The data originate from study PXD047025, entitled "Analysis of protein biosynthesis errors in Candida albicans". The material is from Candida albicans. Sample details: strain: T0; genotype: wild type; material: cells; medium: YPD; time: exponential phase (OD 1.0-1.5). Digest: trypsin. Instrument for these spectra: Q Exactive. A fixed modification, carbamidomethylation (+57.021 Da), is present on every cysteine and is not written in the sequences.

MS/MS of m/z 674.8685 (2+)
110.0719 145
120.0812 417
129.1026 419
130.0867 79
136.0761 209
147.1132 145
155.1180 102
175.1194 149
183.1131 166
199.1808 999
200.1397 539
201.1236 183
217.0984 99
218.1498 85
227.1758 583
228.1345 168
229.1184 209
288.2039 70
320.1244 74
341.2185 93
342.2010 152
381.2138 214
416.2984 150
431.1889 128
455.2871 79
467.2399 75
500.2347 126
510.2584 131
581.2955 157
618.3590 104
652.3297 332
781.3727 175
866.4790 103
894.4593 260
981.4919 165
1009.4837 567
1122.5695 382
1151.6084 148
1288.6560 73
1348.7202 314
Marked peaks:
129.1026,y1-H2O
130.0867,y1-NH3
136.0761,immonium Y
147.1132,y1
199.1808,a2
200.1397,y2-H2O
201.1236,y2-NH3
218.1498,y2
227.1758,b2
229.1184,ID internal
342.2010,LID internal
381.2138,y3
455.2871,b4
510.2584,y4
581.2955,y5
652.3297,y6
781.3727,y7
894.4593,y8
1009.4837,y9
1122.5695,y10
Possible sequences:
1. LLIDLEAAEYAK | 99%
Molecular formula: C62H101N13O20; Calculated mass: 1347.7286 Da; Mass error: -4.5 ppm; Intensity explained: 67%; Backbone bonds with an ion: 10 of 11; Protein match: Flavohemoprotein (YHB1, Q59MV9); Protein positions: 141-152; Order not shown by the fragments: none